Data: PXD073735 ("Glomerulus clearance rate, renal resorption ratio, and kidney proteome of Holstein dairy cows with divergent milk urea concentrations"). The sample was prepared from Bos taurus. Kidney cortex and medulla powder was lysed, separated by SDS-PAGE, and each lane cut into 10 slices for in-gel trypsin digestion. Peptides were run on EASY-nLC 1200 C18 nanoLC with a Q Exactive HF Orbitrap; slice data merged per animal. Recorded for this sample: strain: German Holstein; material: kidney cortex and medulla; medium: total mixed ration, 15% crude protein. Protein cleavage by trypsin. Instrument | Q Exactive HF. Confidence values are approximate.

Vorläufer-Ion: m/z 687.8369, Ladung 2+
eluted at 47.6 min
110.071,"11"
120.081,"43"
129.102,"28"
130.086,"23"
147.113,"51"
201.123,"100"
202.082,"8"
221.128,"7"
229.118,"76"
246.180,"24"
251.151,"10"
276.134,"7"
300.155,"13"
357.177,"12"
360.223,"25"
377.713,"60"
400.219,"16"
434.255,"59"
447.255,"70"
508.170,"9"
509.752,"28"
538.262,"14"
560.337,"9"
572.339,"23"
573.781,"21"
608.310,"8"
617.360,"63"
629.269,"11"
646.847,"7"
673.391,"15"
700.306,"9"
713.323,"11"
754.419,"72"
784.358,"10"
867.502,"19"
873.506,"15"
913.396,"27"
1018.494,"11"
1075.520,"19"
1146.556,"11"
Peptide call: DLAGC[+47.9847]IHGLSNVK [0.90]
Modifications: trioxidation on C5 | Elemental formula: C56H95N17O21S | Share of listed intensity explained: 80% | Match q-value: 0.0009 | From protein: Isocitrate dehydrogenase [NADP], mitochondrial (IDH2, Q04467) | Order not fixed by the main ion series: D1-L2
Matched peaks:
147.113 → y1
246.180 → y2
360.223 → y3
447.255 → y4
560.337 → y5
617.360 → y6
754.419 → y7
377.713 → y7(2+)
867.502 → y8
434.255 → y8(2+)
1018.494 → y9
509.752 → y9(2+)
1075.520 → y10
538.262 → y10(2+)
1146.556 → y11
573.781 → y11(2+)
229.118 → b2
300.155 → b3
357.177 → b4
508.170 → b5
129.102 → y1-H2O
130.086 → y1-NH3
201.123 → a2
202.082 → int SN
251.151 → int IH
110.071 → immonium H